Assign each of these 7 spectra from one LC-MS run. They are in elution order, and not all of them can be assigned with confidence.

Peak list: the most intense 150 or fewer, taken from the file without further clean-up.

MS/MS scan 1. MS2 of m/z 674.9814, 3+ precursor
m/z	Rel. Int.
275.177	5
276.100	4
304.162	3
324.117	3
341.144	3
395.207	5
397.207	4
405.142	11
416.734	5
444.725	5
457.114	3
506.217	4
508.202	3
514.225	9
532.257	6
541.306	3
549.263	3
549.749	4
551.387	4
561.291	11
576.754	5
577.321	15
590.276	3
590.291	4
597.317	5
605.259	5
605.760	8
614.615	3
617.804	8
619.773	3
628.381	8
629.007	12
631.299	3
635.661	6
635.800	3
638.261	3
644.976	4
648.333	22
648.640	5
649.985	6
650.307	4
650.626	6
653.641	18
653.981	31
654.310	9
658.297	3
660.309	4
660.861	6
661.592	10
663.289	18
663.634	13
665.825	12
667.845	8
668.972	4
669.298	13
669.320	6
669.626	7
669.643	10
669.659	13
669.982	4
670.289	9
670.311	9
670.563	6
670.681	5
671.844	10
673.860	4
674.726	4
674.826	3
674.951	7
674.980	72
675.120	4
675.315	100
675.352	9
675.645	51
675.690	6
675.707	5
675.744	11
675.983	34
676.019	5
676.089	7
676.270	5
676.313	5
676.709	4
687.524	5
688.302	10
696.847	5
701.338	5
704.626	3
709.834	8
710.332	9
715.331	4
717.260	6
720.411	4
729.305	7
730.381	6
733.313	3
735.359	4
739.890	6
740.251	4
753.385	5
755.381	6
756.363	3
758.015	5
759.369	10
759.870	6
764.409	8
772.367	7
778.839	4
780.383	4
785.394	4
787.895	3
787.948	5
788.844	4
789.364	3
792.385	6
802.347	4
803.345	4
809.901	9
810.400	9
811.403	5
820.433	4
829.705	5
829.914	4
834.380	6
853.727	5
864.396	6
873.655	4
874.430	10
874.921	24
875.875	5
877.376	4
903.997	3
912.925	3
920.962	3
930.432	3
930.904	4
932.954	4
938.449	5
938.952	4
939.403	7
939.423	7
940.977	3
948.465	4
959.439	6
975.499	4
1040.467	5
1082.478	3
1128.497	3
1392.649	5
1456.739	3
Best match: M(ox)QETVQS(fo)INYHPFEQK
Confidence: fair, 80%
Not ruled out: -
Observed mass: 2021.922 Da
Assignments: 276.100 -> b2, 341.144 -> b3-CH4SO, 405.142 -> b3, 605.259 -> b5, 631.299 -> y5-NH3, 648.333 -> y5, 668.972 -> precursor-H2O+++, 669.298 -> precursor-NH3+++, 669.320 -> b6-CH4SO, 674.980 -> precursor+++, 675.315 -> precursor+++ M+1, 675.645 -> precursor+++ M+2, 688.302 -> b11++, 701.338 -> y11-NH3++, 709.834 -> y11++, 710.332 -> y11++ M+1, 733.313 -> b6, 759.369 -> y12++, 759.870 -> y12++ M+1, 785.394 -> y6, 809.901 -> y13++, 810.400 -> y13++ M+1, 874.430 -> y14++, 930.432 -> y7-H2O, 938.449 -> y15++, 938.952 -> y15++ M+1, 948.465 -> y7

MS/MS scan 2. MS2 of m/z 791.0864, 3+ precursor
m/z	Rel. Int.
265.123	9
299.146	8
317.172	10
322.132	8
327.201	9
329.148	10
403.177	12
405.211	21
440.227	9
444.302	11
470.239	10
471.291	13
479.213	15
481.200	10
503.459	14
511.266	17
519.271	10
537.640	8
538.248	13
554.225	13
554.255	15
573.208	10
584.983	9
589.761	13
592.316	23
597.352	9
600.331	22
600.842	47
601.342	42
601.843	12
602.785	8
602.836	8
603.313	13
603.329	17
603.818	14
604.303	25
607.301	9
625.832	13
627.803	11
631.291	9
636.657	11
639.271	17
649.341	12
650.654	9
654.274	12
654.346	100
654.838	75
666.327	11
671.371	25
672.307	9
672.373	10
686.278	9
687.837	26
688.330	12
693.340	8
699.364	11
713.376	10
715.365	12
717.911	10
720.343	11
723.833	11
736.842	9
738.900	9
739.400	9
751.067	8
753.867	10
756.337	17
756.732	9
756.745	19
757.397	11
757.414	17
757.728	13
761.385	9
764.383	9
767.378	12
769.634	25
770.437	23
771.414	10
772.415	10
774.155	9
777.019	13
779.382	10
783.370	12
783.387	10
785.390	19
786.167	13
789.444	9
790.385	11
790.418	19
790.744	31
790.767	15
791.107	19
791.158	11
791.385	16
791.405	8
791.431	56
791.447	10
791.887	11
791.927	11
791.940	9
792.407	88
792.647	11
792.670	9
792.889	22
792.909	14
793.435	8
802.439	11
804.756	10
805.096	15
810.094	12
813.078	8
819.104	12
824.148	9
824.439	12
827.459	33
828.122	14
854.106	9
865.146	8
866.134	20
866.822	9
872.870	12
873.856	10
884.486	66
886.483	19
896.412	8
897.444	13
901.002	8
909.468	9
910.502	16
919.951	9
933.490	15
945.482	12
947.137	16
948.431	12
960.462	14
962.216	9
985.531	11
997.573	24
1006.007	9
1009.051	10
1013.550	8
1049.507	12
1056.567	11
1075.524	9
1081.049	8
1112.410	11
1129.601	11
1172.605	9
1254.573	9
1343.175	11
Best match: LYQTPNNIDIW(ox)IGGVAEPLNK
Confidence: tentative, 60%
Not ruled out: LYQTP(ox)NNIDIWIGGVAEPLNK - speculative, 15%
Same sequence; the site is what is uncertain.
Observed mass: 2370.237 Da
Assignments, assuming the first: 327.201 -> int IGGV, 405.211 -> b3, 471.291 -> y4, 554.255 -> int PNNID, 600.331 -> y5, 603.313 -> b5, 654.346 -> y6-NH3, 671.371 -> y6, 672.373 -> y6 M+1, 770.437 -> y7, 827.459 -> y8, 884.486 -> y9, 933.490 -> y17++, 997.573 -> y10, 1172.605 -> b10

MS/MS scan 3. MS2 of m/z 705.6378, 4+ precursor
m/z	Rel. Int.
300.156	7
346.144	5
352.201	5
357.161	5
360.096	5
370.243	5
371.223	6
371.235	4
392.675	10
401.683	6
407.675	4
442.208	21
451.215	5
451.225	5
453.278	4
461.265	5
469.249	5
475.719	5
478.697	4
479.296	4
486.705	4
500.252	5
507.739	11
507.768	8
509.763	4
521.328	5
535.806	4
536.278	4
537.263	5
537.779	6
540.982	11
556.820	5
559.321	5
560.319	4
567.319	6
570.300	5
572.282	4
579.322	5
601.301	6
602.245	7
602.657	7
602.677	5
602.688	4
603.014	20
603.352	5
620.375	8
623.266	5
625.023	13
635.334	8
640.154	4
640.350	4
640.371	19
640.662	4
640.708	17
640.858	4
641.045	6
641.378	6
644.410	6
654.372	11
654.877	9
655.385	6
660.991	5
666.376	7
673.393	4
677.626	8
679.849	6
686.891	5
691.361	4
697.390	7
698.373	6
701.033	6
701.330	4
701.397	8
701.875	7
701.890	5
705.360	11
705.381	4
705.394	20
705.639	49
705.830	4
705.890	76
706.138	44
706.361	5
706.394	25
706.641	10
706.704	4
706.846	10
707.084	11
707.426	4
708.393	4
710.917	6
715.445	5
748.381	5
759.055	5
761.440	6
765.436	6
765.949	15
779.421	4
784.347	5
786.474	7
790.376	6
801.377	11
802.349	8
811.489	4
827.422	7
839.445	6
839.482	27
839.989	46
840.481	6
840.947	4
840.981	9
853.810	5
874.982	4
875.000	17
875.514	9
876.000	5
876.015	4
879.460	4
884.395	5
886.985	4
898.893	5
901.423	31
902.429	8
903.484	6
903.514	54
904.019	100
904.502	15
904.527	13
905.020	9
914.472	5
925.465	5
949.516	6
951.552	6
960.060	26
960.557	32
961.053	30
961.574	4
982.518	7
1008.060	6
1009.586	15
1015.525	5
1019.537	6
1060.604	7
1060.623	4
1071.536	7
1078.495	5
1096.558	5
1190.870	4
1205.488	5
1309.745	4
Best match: NKDDQ(deam)VTVIGAGVTLHEALAAADLLKR
Confidence: tentative, 60%
Not ruled out: N(deam)KDDQVTVIGAGVTLHEALAAADLLKR - speculative, 35%
Same sequence; the site is what is uncertain.
Observed mass: 2818.522 Da
Assignments, assuming the first: 300.156 -> int ADL, 392.675 -> b7-H2O++, 401.683 -> b7++, 442.208 -> b8-H2O++, 451.215 -> b8++, 451.225 -> int LHEA, 521.328 -> y10++, 540.982 -> y15+++, 602.245 -> b5, 602.677 -> y18+++, 640.371 -> y19+++, 640.708 -> y19+++ M+1, 641.045 -> y19+++ M+2, 641.378 -> y19+++ M+3, 644.410 -> y5, 654.372 -> y12++, 654.877 -> y12++ M+1, 673.393 -> y20+++, 705.639 -> precursor++++, 705.890 -> precursor++++ M+1, 706.138 -> precursor++++ M+2, 706.394 -> precursor++++ M+3, 710.917 -> y13++, 715.445 -> y6, 748.381 -> b15-NH3++, 761.440 -> y14++, 784.347 -> b7-H2O, 786.474 -> y7, 802.349 -> b7, 839.482 -> y16++, 839.989 -> y16++ M+1, 875.000 -> y17++, 884.395 -> b8-NH3, 901.423 -> b8, 902.429 -> b8 M+1, 903.514 -> y18++, 904.019 -> y18++ M+1, 904.527 -> y18++ M+2, 925.465 -> b18++, 951.552 -> y19-NH3++, 960.060 -> y19++, 960.557 -> y19++ M+1, 961.053 -> y19++ M+2, 1009.586 -> y20++, 1071.536 -> b10

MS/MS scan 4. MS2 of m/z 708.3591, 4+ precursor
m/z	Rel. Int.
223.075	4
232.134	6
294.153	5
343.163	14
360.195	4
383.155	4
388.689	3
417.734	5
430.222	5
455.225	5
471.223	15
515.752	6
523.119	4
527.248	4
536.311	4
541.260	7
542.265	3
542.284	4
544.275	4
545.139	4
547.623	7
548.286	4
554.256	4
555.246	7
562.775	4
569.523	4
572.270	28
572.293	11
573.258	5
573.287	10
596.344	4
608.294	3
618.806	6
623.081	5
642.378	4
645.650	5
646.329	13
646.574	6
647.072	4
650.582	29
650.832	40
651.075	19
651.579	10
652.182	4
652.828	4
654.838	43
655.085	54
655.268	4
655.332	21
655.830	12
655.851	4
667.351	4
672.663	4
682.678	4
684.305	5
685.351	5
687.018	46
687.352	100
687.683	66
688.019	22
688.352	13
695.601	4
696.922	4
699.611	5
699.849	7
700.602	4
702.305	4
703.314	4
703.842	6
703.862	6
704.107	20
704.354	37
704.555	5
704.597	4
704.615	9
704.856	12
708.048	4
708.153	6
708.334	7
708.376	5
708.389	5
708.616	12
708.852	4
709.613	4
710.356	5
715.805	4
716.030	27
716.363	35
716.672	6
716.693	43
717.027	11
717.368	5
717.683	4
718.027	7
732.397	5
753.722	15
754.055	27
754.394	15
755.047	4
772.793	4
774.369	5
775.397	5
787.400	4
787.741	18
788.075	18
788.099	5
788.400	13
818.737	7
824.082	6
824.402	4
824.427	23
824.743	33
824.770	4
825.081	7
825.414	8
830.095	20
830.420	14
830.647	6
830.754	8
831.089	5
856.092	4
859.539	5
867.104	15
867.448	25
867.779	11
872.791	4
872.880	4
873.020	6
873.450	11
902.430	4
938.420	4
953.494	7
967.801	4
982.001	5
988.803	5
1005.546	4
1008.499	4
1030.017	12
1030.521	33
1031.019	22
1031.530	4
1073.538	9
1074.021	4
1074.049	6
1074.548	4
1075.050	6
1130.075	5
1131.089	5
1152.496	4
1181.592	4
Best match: DVQQTLSPGDELYKIIQQW(ox)PHYR
Confidence: tentative, 40%
Not ruled out: -
Observed mass: 2829.407 Da
Assignments: 343.163 -> b3, 471.223 -> b4, 515.752 -> y7++, 544.275 -> a5, 554.256 -> b5-H2O, 555.246 -> b5-NH3, 572.270 -> b5, 572.293 -> y4, 654.838 -> y21++++, 655.085 -> y21++++ M+1, 655.332 -> y21++++ M+2, 667.351 -> b6-H2O, 685.351 -> b6, 687.018 -> y16+++, 687.352 -> y16+++ M+1, 687.683 -> y16+++ M+2, 688.019 -> y16+++ M+3, 703.862 -> precursor-H2O++++, 704.107 -> precursor-NH3++++, 704.354 -> precursor-NH3++++ M+1, 716.030 -> y17+++, 716.363 -> y17+++ M+1, 716.693 -> y17+++ M+2, 717.027 -> y17+++ M+3, 753.722 -> y18+++, 754.055 -> y18+++ M+1, 754.394 -> y18+++ M+2, 774.369 -> y5, 787.400 -> y19+++, 830.095 -> y20+++, 872.791 -> y21+++, 902.430 -> y6, 1030.017 -> y16++, 1073.538 -> y17++, 1074.049 -> y17++ M+1, 1074.548 -> y17++ M+2, 1075.050 -> y17++ M+3, 1130.075 -> b19++, 1152.496 -> b11-H2O

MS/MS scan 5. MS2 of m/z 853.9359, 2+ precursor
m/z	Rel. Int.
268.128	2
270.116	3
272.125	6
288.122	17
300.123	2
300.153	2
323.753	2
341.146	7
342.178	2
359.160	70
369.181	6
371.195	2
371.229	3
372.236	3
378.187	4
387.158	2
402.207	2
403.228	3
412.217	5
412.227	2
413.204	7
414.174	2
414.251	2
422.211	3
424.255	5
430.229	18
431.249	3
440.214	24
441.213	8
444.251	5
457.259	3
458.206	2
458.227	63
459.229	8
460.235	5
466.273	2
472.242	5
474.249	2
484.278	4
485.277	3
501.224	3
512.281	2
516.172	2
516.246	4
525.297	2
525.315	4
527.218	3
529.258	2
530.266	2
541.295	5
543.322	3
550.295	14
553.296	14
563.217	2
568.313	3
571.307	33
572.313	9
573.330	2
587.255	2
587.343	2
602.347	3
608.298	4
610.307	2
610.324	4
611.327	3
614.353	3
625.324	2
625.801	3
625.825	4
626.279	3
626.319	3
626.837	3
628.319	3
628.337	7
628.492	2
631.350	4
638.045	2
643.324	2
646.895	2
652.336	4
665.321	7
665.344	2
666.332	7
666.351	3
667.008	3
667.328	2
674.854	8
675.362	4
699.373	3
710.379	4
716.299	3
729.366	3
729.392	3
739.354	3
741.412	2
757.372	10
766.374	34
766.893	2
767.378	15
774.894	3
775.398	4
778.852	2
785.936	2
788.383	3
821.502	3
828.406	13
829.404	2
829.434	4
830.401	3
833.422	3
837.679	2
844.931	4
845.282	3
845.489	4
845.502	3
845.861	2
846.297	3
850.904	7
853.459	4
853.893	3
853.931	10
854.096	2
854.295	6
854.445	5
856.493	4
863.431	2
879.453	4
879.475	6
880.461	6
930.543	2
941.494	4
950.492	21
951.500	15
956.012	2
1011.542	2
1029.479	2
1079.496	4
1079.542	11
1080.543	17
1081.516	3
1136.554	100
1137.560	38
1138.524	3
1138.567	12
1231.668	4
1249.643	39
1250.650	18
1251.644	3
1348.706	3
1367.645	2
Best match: SAEAVLGEALTDFS(fo)LR
Confidence: good, 85%
Not ruled out: -
Modifications: formylation on S14; Elemental formula: C74H119N19O27; Observed mass: 1705.857 Da
Assignments: 272.125 -> int AEA, 288.122 -> b3, 300.153 -> int EAV, 341.146 -> b4-H2O, 359.160 -> b4, 403.228 -> y3, 430.229 -> a5, 440.214 -> b5-H2O, 441.213 -> b5-H2O M+1, 458.227 -> b5, 459.229 -> b5 M+1, 460.235 -> b5 M+2, 550.295 -> y4, 553.296 -> b6-H2O, 571.307 -> b6, 572.313 -> b6 M+1, 610.324 -> b7-H2O, 611.327 -> b7-H2O M+1, 625.324 -> y11++, 628.337 -> b7, 665.321 -> y5, 666.351 -> y12-NH3++, 674.854 -> y12++, 675.362 -> y12++ M+1, 710.379 -> y13++, 739.354 -> b8-H2O, 757.372 -> b8, 766.374 -> y6, 767.378 -> y6 M+1, 774.894 -> y14++, 775.398 -> y14++ M+1, 828.406 -> b9, 829.404 -> b9 M+1, 844.931 -> precursor-H2O++, 853.931 -> precursor++, 879.453 -> y7, 941.494 -> b10, 950.492 -> y8, 951.500 -> y8 M+1, 1079.542 -> y9, 1136.554 -> y10, 1137.560 -> y10 M+1, 1138.567 -> y10 M+2, 1249.643 -> y11, 1250.650 -> y11 M+1, 1251.644 -> y11 M+2, 1348.706 -> y12

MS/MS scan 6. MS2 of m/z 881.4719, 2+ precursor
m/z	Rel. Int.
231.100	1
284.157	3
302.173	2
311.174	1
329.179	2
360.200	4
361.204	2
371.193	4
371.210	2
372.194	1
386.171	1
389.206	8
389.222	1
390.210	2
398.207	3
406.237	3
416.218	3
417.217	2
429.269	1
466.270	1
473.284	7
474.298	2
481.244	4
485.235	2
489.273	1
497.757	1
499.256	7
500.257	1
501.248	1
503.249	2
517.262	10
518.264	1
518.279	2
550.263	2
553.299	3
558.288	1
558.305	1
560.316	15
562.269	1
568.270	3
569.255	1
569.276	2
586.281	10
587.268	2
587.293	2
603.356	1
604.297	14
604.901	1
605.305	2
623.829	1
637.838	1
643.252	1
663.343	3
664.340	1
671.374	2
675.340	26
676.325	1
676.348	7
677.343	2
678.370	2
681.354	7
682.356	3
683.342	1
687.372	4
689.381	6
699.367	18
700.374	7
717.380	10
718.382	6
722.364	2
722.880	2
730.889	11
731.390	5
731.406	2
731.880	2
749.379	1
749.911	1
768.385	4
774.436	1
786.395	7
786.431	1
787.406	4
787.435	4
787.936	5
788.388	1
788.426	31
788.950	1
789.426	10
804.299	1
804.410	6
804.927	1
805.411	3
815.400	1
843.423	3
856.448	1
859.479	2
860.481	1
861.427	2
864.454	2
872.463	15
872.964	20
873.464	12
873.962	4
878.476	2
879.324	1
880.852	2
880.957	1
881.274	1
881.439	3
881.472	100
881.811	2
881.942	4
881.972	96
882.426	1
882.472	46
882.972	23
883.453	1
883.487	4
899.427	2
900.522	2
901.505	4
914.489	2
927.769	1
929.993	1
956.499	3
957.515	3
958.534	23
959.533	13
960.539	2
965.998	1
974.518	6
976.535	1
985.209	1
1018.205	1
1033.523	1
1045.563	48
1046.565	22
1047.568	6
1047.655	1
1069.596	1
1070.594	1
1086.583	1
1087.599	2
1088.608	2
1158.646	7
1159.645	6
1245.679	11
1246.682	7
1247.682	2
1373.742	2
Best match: TSISQSISGLLDSLNAR
Confidence: firm, 99%
Not ruled out: -
Modifications: none; Elemental formula: C73H128N22O28; Observed mass: 1760.929 Da; Specificity: one end was not made by the enzyme
Assignments: 284.157 -> b3-H2O, 302.173 -> b3, 311.174 -> int ISQ-H2O, 329.179 -> int ISQ, 360.200 -> y3, 361.204 -> y3 M+1, 371.193 -> b4-H2O, 372.194 -> b4-H2O M+1, 389.206 -> b4, 390.210 -> b4 M+1, 416.218 -> int SISQ, 473.284 -> y4, 499.256 -> b5-H2O, 500.257 -> b5-H2O M+1, 517.262 -> b5, 518.264 -> b5 M+1, 560.316 -> y5, 586.281 -> b6-H2O, 587.268 -> b6-NH3, 604.297 -> b6, 605.305 -> b6 M+1, 675.340 -> y6, 676.348 -> y6 M+1, 678.370 -> y13-H2O++, 687.372 -> y13++, 689.381 -> a7, 699.367 -> b7-H2O, 700.374 -> b7-H2O M+1, 717.380 -> b7, 718.382 -> b7 M+1, 730.889 -> y14++, 731.390 -> y14++ M+1, 786.395 -> b8-H2O, 787.406 -> b8-H2O M+1, 787.435 -> y15++, 787.936 -> y15++ M+1, 788.426 -> y7, 789.426 -> y7 M+1, 804.410 -> b8, 805.411 -> b8 M+1, 843.423 -> b9-H2O, 861.427 -> b9, 872.463 -> precursor-H2O++, 872.964 -> precursor-NH3++, 873.464 -> precursor-NH3++ M+1, 873.962 -> precursor-NH3++ M+2, 881.472 -> precursor++, 881.972 -> precursor++ M+1, 882.472 -> precursor++ M+2, 882.972 -> precursor++ M+3, 901.505 -> y8, 956.499 -> b10-H2O, 958.534 -> y9, 959.533 -> y9 M+1, 960.539 -> y9 M+2, 974.518 -> b10, 1045.563 -> y10, 1046.565 -> y10 M+1, 1047.568 -> y10 M+2, 1069.596 -> b11-H2O, 1070.594 -> b11-H2O M+1, 1087.599 -> b11, 1088.608 -> b11 M+1, 1158.646 -> y11, 1159.645 -> y11 M+1, 1245.679 -> y12, 1246.682 -> y12 M+1, 1247.682 -> y12 M+2, 1373.742 -> y13

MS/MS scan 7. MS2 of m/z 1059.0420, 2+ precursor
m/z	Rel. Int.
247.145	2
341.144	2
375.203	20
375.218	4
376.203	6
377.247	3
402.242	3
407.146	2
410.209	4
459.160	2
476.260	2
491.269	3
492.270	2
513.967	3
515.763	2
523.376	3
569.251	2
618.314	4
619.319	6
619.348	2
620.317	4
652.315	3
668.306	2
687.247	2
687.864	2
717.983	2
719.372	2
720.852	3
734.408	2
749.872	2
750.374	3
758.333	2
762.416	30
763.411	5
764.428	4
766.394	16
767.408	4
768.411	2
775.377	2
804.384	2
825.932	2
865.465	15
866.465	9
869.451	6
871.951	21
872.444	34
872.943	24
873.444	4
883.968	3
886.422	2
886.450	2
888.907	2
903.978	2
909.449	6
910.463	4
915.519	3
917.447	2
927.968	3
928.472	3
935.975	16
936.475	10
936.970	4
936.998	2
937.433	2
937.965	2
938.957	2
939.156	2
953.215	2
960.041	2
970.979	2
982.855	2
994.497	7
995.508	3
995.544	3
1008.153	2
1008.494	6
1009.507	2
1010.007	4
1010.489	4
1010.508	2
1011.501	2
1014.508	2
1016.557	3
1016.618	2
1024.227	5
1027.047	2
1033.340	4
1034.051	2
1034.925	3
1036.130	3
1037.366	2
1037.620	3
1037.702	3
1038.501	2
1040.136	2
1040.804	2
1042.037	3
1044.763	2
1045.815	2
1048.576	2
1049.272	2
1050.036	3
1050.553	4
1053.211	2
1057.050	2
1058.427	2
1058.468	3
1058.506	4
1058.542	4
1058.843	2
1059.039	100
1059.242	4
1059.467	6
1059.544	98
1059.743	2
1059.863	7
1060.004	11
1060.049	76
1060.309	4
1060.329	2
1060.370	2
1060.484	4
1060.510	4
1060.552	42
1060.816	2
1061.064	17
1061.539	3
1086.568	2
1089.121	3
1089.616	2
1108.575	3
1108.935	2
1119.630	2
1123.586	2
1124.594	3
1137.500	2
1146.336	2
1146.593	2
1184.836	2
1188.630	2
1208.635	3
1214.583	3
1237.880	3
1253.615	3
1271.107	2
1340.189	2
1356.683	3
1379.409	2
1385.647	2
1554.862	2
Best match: VFQPFFVELTM(ox)PYS(fo)VIR
Confidence: fair, 80%
Not ruled out: -
Observed mass: 2116.069 Da
Assignments: 247.145 -> b2, 375.203 -> b3, 376.203 -> b3 M+1, 491.269 -> int PFFV, 618.314 -> y10-NH3++, 619.319 -> b5, 620.317 -> b5 M+1, 749.872 -> y12++, 750.374 -> y12++ M+1, 762.416 -> y6, 766.394 -> b6, 865.465 -> b7, 866.465 -> b7 M+1, 871.951 -> y14++, 903.978 -> y15-CH4SO++, 909.449 -> y7, 935.975 -> y15++, 936.475 -> y15++ M+1, 936.970 -> y15++ M+2, 994.497 -> b8, 995.508 -> b8 M+1, 1010.489 -> y8, 1011.501 -> y8 M+1, 1027.047 -> precursor-CH4SO++, 1050.036 -> precursor-H2O++, 1059.039 -> precursor++, 1059.544 -> precursor++ M+1, 1123.586 -> y9, 1188.630 -> y10-CH4SO, 1208.635 -> b10

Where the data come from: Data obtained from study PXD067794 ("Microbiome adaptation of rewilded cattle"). Sampled organism(s): Bos taurus. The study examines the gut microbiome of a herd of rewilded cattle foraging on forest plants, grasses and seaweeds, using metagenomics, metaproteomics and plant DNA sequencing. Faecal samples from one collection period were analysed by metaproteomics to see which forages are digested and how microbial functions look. The sample: material: feces; setting: rewilded free-ranging herd, forest and coastal foraging; extract: microbial cell protein, in-gel tryptic digest. Protein digestion was performed with trypsin. The instrument in this experiment was timsTOF Pro.